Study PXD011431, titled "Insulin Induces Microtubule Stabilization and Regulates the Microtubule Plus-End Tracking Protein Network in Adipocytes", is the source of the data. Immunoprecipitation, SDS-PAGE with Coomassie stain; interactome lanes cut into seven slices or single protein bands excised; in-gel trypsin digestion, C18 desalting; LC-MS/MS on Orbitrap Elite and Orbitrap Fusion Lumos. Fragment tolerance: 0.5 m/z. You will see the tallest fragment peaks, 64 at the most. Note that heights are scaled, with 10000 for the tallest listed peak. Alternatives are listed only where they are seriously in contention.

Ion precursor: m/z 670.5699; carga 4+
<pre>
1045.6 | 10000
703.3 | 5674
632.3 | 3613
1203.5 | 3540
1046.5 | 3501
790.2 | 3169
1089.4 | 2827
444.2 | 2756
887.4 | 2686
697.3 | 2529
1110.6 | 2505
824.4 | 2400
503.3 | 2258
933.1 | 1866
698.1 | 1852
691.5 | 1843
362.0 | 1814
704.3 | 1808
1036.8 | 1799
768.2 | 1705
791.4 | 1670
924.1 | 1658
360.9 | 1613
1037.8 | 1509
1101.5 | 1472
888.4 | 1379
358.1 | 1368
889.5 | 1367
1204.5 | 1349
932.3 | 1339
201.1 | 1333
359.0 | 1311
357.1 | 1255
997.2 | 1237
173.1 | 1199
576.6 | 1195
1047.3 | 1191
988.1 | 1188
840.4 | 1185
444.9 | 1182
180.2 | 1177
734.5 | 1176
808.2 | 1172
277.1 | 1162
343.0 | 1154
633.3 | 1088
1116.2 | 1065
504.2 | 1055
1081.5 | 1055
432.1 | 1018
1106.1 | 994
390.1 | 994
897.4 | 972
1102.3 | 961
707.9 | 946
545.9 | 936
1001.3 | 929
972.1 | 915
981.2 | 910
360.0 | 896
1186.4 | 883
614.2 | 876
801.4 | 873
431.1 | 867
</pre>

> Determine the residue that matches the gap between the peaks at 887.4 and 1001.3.
The distance between the peaks is 113.9, which fits the residue mass of asparagine (N), 114.0.

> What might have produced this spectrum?
LSLM(ox)EPESEFRDIDNPSAEAERK (99%)

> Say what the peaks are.
m/z 1045.6: y18^2+
m/z 703.3: y6
m/z 632.3: y5
m/z 790.2: y7
m/z 1089.4: b19^2+
m/z 444.2: y8^2+ or b4-NH3
m/z 887.4: y8
m/z 824.4: y14^2+
m/z 503.3: y4
m/z 704.3: y6 isotope
m/z 791.4: y7 isotope
m/z 888.4: y8 isotope
m/z 932.3: y16^2+
m/z 201.1: b2
m/z 997.2: y17^2+
m/z 173.1: a2
m/z 633.3: y5 isotope
m/z 432.1: y3
m/z 1001.3: y9
m/z 614.2: y5-H2O

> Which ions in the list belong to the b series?
b2 and b19.

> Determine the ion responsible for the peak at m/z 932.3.
The peak at m/z 932.3 comes from y16^2+, that is, the last 16 residues (SEFRDIDNPSAEAERK), charge 2+.

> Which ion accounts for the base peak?
At m/z 1045.6: y18^2+, corresponding to the last 18 residues (PESEFRDIDNPSAEAERK), charge 2+.

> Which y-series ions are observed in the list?
y3, y4, y5, y6, y7, y8, y9, y14, y16, y17 and y18.